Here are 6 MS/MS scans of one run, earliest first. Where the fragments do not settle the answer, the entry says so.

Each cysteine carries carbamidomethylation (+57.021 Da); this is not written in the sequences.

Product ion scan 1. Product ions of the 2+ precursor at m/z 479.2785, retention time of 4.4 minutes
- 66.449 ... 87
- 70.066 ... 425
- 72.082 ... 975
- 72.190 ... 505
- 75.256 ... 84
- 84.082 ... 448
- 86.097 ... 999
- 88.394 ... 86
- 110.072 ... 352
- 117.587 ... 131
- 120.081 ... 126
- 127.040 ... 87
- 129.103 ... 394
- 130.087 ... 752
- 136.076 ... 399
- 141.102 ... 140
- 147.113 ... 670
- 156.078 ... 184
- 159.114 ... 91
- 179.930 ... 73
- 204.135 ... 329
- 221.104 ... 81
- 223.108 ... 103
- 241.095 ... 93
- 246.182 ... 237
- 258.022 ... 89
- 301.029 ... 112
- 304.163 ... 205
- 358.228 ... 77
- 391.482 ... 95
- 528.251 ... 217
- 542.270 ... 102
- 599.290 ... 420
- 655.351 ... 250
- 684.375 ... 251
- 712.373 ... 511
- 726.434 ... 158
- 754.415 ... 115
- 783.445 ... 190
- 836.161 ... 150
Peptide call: not identified

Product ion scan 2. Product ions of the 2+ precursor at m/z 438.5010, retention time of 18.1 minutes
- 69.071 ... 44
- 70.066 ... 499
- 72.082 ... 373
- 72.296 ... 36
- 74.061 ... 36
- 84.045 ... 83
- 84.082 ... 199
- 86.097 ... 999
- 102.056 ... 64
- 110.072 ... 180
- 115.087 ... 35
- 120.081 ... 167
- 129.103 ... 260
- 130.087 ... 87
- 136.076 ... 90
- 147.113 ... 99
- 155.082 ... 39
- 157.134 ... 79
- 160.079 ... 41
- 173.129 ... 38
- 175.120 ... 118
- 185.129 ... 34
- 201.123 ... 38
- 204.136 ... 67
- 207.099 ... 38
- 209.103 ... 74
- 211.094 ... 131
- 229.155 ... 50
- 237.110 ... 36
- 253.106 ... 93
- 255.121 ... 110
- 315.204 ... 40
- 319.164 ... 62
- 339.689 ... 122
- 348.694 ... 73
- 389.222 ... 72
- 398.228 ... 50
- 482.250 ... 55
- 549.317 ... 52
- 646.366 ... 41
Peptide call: unidentified

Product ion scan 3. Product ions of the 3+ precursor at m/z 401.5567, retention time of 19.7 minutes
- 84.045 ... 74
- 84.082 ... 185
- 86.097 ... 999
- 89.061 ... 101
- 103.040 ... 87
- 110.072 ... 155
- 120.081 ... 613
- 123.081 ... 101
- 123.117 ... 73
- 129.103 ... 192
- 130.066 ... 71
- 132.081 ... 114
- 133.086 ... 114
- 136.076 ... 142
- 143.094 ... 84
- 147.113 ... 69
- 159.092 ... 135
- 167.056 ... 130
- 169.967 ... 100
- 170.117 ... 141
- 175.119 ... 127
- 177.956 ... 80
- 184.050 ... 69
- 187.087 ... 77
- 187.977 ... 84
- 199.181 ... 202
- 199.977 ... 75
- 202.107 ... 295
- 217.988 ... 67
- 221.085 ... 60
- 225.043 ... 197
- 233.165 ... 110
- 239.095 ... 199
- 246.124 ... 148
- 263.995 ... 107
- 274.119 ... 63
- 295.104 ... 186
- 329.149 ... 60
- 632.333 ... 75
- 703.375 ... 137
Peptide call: no confident match

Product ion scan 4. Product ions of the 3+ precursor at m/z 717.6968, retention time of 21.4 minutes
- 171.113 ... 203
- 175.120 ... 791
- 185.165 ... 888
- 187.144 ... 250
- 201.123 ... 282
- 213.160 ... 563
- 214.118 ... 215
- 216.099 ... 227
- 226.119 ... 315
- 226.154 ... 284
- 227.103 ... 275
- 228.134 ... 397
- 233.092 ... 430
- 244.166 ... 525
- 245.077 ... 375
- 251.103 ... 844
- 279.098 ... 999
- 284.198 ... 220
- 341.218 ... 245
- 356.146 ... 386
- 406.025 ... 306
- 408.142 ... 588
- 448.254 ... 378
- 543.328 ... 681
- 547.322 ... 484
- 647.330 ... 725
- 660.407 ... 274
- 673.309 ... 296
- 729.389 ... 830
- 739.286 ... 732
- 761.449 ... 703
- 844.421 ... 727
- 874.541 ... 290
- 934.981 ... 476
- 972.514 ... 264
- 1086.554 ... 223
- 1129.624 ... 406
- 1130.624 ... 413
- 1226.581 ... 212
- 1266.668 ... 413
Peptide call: not identified

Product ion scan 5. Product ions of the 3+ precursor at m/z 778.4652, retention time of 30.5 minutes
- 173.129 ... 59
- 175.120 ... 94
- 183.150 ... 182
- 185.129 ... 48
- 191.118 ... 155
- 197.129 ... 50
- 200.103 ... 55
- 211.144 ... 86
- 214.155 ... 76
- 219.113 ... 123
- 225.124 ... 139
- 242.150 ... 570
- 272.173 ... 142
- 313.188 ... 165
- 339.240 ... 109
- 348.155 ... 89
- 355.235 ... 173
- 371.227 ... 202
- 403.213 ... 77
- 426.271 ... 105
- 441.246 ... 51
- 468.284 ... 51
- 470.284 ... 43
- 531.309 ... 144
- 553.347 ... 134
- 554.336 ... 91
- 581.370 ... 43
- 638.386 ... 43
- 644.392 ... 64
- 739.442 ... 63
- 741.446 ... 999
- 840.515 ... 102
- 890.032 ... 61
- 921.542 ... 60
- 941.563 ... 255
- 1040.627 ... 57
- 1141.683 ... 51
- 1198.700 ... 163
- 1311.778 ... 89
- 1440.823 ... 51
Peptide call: unassigned
Some peaks fit a peptide that may have been co-isolated: IQLAQPIKELGTVTVPIKMPR [z=3] - 175.120 [y1] | 242.150 [b2] | 272.173 [y2] | 355.235 [b3] | 403.213 [y3] | 426.271 [b4] | 531.309 [y4] | 644.392 [y5] | 741.446 [y6] | 840.515 [y7] | 941.563 [y8] | 1040.627 [y9] | 1141.683 [y10] | 1198.700 [y11] | 1311.778 [y12] | 1440.823 [y13]

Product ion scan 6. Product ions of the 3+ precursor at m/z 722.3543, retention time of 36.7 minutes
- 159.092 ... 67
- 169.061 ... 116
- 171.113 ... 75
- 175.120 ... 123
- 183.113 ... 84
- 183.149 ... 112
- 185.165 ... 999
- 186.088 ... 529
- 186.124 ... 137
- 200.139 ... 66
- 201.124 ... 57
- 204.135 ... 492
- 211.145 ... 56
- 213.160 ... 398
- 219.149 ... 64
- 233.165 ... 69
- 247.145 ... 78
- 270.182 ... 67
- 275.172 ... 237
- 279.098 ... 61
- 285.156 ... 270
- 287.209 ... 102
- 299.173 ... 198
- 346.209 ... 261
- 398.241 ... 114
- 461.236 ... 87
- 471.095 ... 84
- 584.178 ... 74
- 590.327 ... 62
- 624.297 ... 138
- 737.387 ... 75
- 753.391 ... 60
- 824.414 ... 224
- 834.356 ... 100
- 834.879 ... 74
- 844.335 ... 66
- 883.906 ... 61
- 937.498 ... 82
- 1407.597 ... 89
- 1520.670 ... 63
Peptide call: not identified

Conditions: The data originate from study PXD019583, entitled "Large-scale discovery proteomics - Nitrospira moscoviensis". Biological source: Nitrospira moscoviensis. Sample conditions: strain: M-1; genome: NZ_CP011801.1; material: cells; medium: NOB mineral salts medium with nitrite; setting: membrane bioreactor, steady state; extract: membrane protein fraction (DDM solubilised). Enzyme: trypsin. Recorded on Q Exactive.